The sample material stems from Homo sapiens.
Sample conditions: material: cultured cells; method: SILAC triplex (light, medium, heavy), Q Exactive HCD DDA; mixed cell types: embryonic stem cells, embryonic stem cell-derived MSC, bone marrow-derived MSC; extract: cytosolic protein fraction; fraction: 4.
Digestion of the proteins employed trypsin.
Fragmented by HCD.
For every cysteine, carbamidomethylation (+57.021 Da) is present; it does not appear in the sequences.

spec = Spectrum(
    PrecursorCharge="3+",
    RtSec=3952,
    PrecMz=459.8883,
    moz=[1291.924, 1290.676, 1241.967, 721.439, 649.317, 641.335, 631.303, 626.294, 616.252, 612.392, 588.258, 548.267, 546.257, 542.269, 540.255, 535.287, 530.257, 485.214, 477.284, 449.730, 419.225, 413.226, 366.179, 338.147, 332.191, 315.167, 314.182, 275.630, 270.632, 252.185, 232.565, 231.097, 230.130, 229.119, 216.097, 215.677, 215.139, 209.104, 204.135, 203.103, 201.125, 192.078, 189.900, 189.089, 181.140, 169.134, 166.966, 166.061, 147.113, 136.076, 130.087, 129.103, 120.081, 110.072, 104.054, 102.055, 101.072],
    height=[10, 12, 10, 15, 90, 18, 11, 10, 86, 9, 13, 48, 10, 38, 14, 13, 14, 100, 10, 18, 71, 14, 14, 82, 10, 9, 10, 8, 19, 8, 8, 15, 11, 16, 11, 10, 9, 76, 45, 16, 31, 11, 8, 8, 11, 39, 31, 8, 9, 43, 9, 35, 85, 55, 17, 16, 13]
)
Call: AHEFMITESQGK
Confidence in the match: 0.99
Alternatives: none
Chemical formula: C59H92N16O20S; Precursor mass error: +2.6 ppm; Intensity explained: 66%; Protein's organism: Homo sapiens; Observed mass: 1376.643 Da; Order not fixed by the main ion series: A1-H2
Peak annotations: 485.214 b4 | 649.317 y6 | 616.252 b5 | 120.081 imm. F | 338.147 b3 | 209.104 b2 | 419.225 y4 | 110.072 imm. H | 548.267 y5 | 204.135 y2 | 129.103 y1-H2O | 104.054 imm. M | 102.055 imm. E | 203.103 TE-CO internal | 231.097 TE internal | 530.257 y5-H2O | 101.072 imm. Q | 588.258 a5 | 216.097 SQ internal | 631.303 y6-H2O | 332.191 y3 | 314.182 y3-H2O | 215.139 IT internal | 147.113 y1 | 130.087 y1-NH3 | 315.167 y3-NH3